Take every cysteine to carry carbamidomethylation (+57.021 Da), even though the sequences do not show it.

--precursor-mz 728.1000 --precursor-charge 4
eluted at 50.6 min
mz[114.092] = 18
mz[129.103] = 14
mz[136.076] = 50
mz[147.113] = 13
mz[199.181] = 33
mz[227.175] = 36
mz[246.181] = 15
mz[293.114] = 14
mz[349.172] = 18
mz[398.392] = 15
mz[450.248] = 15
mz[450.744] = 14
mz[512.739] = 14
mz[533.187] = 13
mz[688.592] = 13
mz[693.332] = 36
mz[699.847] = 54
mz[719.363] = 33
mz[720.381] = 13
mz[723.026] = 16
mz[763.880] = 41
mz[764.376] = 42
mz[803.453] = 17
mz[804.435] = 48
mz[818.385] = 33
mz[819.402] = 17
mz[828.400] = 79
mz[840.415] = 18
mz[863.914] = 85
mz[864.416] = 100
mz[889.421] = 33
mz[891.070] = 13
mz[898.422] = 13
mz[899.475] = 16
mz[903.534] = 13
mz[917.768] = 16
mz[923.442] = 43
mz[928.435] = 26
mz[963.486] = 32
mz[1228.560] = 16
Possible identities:
#1 [Acetyl]-VPTHIVDYSEAEQTDEELREEIHK | 0.90
Mods: acetylation on the N-terminus
Calculated monoisotopic mass: 2908.3727 Da
Explained intensity: 55%
Protein match: Mitochondrial Rho GTPase 2 (RHOT2, Q8IXI1)
Protein's organism: Homo sapiens
Precursor neutral mass: 2908.371 Da
Residues the ladder does not order: P2-D7, Y8-S9, T14-H23
Ion assignments: 147.113: y1 | 699.847: y11 2+ | 763.880: y12 2+ | 828.400: y13 2+ | 863.914: y14 2+ | 928.435: y15 2+ | 923.442: y23 3+ | 804.435: b7 | 129.103: y1-H2O | 819.402: y13-H2O 2+ | 114.092: a1 | 136.076: Imm-Y | 764.376: y12 2+ isotope | 864.416: y14 2+ isotope

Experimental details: Sample origin: Homo sapiens. Protein digestion was performed with trypsin. Peptides were fragmented with HCD.